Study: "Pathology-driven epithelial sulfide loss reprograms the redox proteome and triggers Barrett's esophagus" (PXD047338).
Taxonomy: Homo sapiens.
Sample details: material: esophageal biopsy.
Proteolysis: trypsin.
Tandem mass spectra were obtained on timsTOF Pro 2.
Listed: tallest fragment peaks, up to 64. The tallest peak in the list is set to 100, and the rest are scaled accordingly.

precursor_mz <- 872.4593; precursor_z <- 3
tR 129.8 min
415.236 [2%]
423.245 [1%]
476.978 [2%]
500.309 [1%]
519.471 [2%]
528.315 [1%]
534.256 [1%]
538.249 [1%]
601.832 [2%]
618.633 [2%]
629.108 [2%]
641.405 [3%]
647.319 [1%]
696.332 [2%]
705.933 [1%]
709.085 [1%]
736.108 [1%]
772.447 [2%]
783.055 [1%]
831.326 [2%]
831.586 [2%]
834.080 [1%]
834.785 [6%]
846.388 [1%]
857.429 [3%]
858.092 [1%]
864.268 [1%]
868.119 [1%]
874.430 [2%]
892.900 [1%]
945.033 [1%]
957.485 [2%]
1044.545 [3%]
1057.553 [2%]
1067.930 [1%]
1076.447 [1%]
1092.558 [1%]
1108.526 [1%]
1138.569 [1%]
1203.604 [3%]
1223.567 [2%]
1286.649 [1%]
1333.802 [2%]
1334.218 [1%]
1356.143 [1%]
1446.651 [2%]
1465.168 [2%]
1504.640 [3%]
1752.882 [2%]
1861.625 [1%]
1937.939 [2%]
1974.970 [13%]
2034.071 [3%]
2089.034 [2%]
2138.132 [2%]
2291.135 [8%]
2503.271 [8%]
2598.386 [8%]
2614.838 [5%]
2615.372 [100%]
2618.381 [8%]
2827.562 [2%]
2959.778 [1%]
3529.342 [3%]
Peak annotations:
  534.256 y5
  1974.970 y19
  1044.545 y20++
  528.315 b5
  641.405 b6
  1286.649 y12-NH3
  2615.372 parent
Putative peptide: IPIGFIPLGETSSLSHTLFAESGNK (confidence 60%); another sequence or form (confidence 40%)
Precursor neutral mass: 2614.356 Da